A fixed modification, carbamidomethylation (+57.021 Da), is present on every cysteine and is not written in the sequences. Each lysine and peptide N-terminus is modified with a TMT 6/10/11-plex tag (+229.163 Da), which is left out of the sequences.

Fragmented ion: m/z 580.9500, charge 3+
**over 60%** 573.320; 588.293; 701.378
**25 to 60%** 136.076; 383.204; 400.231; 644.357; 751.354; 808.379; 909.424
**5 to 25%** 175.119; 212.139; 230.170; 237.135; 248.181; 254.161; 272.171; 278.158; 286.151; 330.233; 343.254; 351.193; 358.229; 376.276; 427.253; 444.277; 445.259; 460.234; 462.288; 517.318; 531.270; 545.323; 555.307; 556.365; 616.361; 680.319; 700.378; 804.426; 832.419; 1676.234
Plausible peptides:
1. GASQAGMTGYGMPRQ	99%
Formula: C69[13C]4H118N21[15N]O23S2
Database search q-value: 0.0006
Cleavage: one end was not made by the enzyme
Residues whose order the peaks leave open: G1-A2, P13-Q15
Fragment assignments: 136.076 imm. Y, 230.170 tag ion, 254.161 internal PR, 286.151 y2-NH3, 330.233 a2, 358.229 b2, 383.204 y3-NH3, 400.231 y3, 427.253 b3-H2O, 445.259 b3, 531.270 y4, 545.323 a4, 555.307 b4-H2O, 573.320 b4, 588.293 y5, 616.361 a5, 644.357 b5, 701.378 b6, 751.354 y6, 804.426 a7, 808.379 y7, 832.419 b7, 909.424 y8

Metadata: The biological source of the sample is Homo sapiens. Experimental condition: material: lung tissue; clinical group: never-smoker lung adenocarcinoma without EGFR or ALK alteration; extract: tryptic peptides, high-pH reversed-phase fraction, global proteome; fraction: 12. Digestion was done with trypsin. Instrument used: Q Exactive. Fragmentation used: HCD.